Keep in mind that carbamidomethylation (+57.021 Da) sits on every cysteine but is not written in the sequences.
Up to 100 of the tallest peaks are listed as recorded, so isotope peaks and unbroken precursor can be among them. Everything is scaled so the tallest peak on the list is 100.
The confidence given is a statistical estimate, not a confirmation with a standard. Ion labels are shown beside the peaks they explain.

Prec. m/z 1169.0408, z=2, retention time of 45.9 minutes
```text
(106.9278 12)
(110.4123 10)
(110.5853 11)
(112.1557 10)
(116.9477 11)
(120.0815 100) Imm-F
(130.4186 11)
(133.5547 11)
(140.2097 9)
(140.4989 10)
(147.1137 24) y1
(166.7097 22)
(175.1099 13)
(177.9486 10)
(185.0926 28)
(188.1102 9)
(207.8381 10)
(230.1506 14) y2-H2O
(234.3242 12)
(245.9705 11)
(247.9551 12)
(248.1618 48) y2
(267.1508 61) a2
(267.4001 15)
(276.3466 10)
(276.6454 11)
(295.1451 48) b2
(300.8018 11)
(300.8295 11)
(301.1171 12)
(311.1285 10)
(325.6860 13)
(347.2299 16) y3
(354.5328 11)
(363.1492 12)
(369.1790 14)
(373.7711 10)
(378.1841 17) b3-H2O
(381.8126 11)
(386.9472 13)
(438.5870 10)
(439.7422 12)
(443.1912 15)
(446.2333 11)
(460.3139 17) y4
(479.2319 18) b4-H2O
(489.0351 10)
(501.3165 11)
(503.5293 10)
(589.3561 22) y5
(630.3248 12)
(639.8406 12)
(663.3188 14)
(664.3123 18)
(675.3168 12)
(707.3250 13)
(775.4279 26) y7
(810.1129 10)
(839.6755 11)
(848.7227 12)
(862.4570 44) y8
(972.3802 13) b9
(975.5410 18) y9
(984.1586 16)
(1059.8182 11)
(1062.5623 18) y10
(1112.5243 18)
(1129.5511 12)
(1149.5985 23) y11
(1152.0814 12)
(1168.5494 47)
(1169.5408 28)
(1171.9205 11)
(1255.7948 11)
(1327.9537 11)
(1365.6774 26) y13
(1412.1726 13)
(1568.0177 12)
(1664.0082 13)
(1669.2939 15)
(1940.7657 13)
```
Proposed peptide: FFTTGSDSESESSLSGEELVTK (prob. 0.99)
Elemental formula: C99H153N23O42
Error: +5.4 ppm
Matched intensity: 40%
Order taken from the database: T3-E9, S10-E11, G16-E17

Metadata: The sample is from Homo sapiens. Peptides were generated by digestion with trypsin. The technique used to fragment the peptides was HCD.